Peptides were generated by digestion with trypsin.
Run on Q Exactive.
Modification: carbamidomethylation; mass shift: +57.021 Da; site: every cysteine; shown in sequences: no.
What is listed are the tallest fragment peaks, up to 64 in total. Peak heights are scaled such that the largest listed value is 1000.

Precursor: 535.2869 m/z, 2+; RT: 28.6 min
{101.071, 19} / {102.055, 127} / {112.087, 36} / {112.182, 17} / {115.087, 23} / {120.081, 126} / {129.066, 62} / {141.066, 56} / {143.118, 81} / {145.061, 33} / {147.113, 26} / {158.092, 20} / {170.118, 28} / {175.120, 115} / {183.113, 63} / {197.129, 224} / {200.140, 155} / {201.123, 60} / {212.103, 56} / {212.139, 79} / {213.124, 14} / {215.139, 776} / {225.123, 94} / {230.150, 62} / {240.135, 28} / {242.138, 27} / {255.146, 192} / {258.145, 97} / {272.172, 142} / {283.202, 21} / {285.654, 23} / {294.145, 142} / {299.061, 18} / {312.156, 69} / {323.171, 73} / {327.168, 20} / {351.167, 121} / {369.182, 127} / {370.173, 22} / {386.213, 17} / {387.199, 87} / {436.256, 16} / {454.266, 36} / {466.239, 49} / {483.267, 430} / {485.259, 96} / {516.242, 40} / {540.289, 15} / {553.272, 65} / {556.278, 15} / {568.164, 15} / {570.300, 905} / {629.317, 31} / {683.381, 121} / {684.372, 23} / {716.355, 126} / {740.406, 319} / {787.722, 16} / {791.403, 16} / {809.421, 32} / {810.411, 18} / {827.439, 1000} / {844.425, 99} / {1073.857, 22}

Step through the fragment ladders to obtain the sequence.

Precursor record: m/z 535.2869 | charge 2+ | neutral mass 1068.559 Da.

y series | from C-terminus | start H2O + H+ (19.018):
y1 175.120: +156.102 = R
y2 272.172: +97.052 = P
y3 386.213: +114.041 = N
y4 483.267: +97.054 = P
y5 570.300: +87.033 = S
y6 683.381: +113.081 = L/I
y7 740.406: +57.025 = G
y8 827.439: +87.033 = S
How far from the last y ion to MH+? 242.13 = possibly E + L/I, or K + N

So far the sequence reads <gap 242.13>SGLSPNPR, with masses in place of the unread parts. Leu and Ile weigh the same, so both are written L.

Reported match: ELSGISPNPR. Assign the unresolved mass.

242.13: EL, 242.127 by calculation
The whole peptide comes to 1068.556 Da, against 1068.559 measured.

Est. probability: 99%
Marked peaks: 175.120: y1 +R; 272.172: y2 +P; 386.213: y3 +N; 483.267: y4 +P; 570.300: y5 +S; 285.654: y5^2+; 683.381: y6 +I; 740.406: y7 +G; 827.439: y8 +S; 158.092: y1-NH3; 255.146: y2-NH3; 466.239: y4-NH3; 553.272: y5-NH3; 809.421: y8-H2O; 810.411: y8-NH3; 225.123: b2-H2O; 312.156: b3-H2O; 102.055: a1; 215.139: a2; 145.061: internal SG; 183.113: internal LS-H2O; 201.123: internal LS; 212.103: internal PN; 240.135: internal LSG-H2O; 258.145: internal LSG; 112.087: Imm-R-NH3